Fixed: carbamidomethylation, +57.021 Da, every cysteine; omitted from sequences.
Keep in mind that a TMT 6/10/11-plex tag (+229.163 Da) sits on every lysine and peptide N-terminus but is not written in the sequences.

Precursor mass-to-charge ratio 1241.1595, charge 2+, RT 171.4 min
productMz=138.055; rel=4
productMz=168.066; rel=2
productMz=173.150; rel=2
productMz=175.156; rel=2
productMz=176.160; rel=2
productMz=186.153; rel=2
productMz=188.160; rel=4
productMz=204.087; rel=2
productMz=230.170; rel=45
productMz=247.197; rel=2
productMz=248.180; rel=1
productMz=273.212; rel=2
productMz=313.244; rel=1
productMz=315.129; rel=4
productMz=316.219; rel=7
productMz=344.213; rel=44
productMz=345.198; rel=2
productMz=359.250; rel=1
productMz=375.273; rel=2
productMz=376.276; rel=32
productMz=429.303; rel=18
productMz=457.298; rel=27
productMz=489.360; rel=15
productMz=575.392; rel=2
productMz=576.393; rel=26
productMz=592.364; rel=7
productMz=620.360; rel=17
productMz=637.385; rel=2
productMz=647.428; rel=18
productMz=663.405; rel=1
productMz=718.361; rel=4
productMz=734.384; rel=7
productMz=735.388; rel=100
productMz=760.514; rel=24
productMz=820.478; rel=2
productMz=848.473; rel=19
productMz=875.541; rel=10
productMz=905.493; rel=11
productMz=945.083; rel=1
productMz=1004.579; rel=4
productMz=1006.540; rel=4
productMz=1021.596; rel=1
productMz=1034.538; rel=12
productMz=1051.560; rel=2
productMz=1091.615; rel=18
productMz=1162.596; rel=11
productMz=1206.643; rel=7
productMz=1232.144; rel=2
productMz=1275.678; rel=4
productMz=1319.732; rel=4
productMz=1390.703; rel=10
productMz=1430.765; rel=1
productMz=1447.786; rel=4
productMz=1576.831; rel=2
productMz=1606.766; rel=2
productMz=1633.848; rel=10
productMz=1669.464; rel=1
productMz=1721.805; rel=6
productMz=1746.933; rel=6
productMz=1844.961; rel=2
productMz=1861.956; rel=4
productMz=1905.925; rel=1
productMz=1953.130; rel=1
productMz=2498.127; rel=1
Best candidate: NLYDIGEQLDSEDLASLK
Reliability: 99%
Mods: only the fixed ones
Molecular formula: C103[13C]8H179N23[15N]2O38
Calculated monoisotopic mass: 2480.3052 Da
Mass error: -0.3 ppm
Share of listed intensity explained: 91%
Precursor neutral mass: 2480.304 Da
Ions assigned:
735.388,b4
230.170,whole tag
344.213,b1
376.276,y1
457.298,b2
576.393,y3
760.514,y5
848.473,b5
1091.615,y8
647.428,y4
429.303,a2
620.360,b3
489.360,y2
1034.538,b7
1162.596,b8
905.493,b6
875.541,y6
1633.848,y13
1390.703,b10
316.219,a1
592.364,a3
1206.643,y9
1746.933,y14
1721.805,b13
1275.678,b9
718.361,b4-NH3
1861.956,y15
1319.732,y10
1006.540,a7
315.129,internal GEQ
1447.786,y11
1004.579,y7
820.478,a5
1576.831,y12
1905.925,b15
359.250,y1-NH3
1430.765,y11-NH3

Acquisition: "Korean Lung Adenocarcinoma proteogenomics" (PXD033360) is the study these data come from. Sample organism: Homo sapiens. Proteins were proteolysed with trypsin. The spectra come from Q Exactive, and fragmentation was by HCD.